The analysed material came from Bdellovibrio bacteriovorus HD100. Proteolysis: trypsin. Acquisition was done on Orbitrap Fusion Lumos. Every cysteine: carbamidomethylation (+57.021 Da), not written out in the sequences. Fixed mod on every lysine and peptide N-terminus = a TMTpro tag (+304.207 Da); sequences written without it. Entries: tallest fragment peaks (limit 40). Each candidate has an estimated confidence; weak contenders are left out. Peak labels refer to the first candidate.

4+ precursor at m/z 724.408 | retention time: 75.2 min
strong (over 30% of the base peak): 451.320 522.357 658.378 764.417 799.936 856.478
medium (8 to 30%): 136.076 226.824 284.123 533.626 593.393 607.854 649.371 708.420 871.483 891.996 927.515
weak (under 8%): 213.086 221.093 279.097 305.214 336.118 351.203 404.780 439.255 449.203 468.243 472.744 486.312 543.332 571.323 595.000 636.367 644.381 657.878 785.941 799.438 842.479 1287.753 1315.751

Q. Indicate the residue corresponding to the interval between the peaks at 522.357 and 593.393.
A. The gap equals 71.036 and corresponds to alanine (A), which has a residue mass of 71.037.

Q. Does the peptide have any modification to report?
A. None to report.

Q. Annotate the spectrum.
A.
- 451.320: y1
- 522.357: y2
- 593.393: y3
- 708.420: y4
- 871.483: y5
- 404.780: b2²⁺
- 486.312: b3²⁺
- 543.332: b4²⁺
- 607.854: b5²⁺
- 1315.751: b6
- 658.378: b6²⁺
- 764.417: b8²⁺
- 799.936: b9²⁺
- 856.478: b10²⁺
- 891.996: b11²⁺
- 927.515: b12²⁺
- 649.371: b6-H2O²⁺
- 1287.753: a6
- 213.086: internal PD
- 221.093: internal GY
- 279.097: internal YD
- 284.123: internal PDA
- 336.118: internal GYD
- 449.203: internal LGYD
- 468.243: internal PDALA
- 136.076: immonium Y
- 305.214: tag ion

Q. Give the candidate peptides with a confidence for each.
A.
1. AKYNETPDALAALGYDAAK, high

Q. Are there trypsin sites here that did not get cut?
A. After K2; 1 in total.